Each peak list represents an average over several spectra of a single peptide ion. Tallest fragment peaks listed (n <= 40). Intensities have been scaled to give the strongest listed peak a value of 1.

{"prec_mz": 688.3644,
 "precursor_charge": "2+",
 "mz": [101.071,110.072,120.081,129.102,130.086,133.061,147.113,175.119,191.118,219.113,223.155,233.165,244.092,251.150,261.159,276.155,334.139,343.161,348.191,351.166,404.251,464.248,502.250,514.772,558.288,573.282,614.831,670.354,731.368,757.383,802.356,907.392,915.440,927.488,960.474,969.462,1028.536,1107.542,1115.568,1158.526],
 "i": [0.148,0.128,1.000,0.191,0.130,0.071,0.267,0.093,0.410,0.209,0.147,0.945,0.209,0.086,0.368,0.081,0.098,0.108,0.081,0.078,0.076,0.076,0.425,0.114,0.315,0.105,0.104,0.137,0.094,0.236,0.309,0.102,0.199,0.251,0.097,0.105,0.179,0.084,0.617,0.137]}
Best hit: FLSTGLSHESAVK [0.99]
Formula: C61H98N16O20; Calculated monoisotopic mass: 1374.7143 Da; Intensity explained: 61%; Order taken from the database: G5-L6, H8-E9, S10-V12
Fragment matches: 110.07 = imm(H) | 120.08 = imm(F) | 129.10 = y1-H2O | 130.09 = y1-NH3 | 147.11 = y1 | 233.17 = a2 | 261.16 = b2 | 348.19 = b3 | 404.25 = y4 | 464.25 = y9++ | 514.77 = y10++ | 558.29 = y11++ | 614.83 = y12++ | 670.35 = y6 | 757.38 = y7 | 927.49 = y9 | 1028.54 = y10 | 1115.57 = y11

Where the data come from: Organism(s): Escherichia coli. Ions fragmented via HCD.